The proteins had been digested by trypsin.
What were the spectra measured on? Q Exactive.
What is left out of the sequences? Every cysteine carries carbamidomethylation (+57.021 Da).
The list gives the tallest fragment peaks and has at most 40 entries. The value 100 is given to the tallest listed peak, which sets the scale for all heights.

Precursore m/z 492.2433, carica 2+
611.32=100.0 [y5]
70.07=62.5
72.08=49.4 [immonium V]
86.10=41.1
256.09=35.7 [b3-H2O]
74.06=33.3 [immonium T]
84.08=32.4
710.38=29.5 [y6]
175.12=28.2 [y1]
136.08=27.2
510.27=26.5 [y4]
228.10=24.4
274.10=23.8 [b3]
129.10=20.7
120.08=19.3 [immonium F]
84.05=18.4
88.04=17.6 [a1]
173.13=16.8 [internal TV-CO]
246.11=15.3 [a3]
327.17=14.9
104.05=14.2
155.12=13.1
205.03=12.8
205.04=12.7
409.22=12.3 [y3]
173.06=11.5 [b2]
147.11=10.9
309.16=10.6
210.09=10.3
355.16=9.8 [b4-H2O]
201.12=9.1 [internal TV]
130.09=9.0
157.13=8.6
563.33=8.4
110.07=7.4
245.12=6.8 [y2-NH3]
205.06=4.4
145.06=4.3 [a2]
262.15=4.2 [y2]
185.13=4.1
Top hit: DGTVTTFSR
Match confidence: near certain, 99%
Modified residues: none | Chemical formula: C41H66N12O16 | Monoisotopic mass: 982.4720 Da | Error: +0.1 ppm | Bond coverage: 7 of 8 | Observed mass: 982.472 Da | Order not shown by the fragments: D1-G2